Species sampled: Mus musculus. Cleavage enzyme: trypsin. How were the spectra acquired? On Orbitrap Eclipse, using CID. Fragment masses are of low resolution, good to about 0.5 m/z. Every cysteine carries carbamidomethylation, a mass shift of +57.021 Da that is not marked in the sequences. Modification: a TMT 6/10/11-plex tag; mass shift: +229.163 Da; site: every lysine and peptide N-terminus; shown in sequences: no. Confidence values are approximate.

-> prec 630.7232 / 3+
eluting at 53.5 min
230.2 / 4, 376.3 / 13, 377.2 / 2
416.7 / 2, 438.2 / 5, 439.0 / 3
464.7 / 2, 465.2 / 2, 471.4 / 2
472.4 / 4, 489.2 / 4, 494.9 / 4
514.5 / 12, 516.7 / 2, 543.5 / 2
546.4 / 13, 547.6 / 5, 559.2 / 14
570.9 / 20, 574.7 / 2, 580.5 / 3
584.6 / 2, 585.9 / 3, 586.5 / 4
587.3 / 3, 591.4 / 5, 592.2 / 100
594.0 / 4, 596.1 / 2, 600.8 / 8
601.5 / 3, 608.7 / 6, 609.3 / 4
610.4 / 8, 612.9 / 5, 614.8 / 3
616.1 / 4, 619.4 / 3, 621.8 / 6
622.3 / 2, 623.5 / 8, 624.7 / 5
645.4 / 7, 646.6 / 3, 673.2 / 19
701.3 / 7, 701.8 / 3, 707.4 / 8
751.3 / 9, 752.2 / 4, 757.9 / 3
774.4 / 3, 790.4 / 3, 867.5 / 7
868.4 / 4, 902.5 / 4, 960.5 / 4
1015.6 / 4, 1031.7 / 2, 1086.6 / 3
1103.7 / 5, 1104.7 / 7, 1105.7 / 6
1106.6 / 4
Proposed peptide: QVIHPALQEVGLK - almost certain
Modified residues: only the fixed ones
Elemental formula: C81[13C]8H150N20[15N]2O22
Monoisotopic mass: 1889.1504 Da
Precursor error: -1.4 ppm
Cleavages seen: 8 of 12
Organism: Mus musculus
Explained peaks:
376.3	y1
546.4	y3
645.4	y4
902.5	y6
1015.6	y7
1086.6	y8
592.2	y9++
707.4	b4
438.2	b6++
494.9	b7++
559.2	b8++
623.5	b9++
673.2	b10++
471.4	y2-H2O
377.2	y1 isotope